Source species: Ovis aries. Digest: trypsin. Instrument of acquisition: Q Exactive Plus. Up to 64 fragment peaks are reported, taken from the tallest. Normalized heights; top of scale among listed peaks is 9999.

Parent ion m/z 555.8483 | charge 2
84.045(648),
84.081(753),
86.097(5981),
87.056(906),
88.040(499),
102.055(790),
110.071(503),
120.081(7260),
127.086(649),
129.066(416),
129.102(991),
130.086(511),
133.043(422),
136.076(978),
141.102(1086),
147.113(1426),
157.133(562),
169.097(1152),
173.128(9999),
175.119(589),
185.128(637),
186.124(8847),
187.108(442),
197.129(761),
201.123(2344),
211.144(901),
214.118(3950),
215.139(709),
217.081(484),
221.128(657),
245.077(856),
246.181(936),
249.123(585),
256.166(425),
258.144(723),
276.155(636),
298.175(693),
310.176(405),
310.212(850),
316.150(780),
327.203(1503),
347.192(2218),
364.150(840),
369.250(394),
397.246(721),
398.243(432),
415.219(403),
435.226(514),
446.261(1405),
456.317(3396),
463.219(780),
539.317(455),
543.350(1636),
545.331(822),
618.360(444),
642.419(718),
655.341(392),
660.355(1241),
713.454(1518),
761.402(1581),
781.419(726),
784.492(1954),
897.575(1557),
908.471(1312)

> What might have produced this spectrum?
1. NVLAAVSPLVK (0.99)

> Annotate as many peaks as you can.
84.081 (K-17 immonium), 86.097 (L/I immonium), 87.056 (a1), 129.102 (y1-18), 130.086 (y1-17), 147.113 (y1), 186.124 (a2), 214.118 (b2), 246.181 (y2), 256.166 (LAA internal), 258.144 (AVS internal), 298.175 (SPL internal), 310.176 (b3-17), 310.212 (PLV internal), 327.203 (b3), 397.246 (VSPL internal), 398.243 (b4), 456.317 (y4), 543.350 (y5), 642.419 (y6), 713.454 (y7), 784.492 (y8), 897.575 (y9)
Likely co-fragmented peptide: SLFTDVVAEK (2+, m/z 554.80): 201.123 (b2), 276.155 (y2), 347.192 (y3), 446.261 (y4), 545.331 (y5), 660.355 (y6), 761.402 (y7), 908.471 (y8)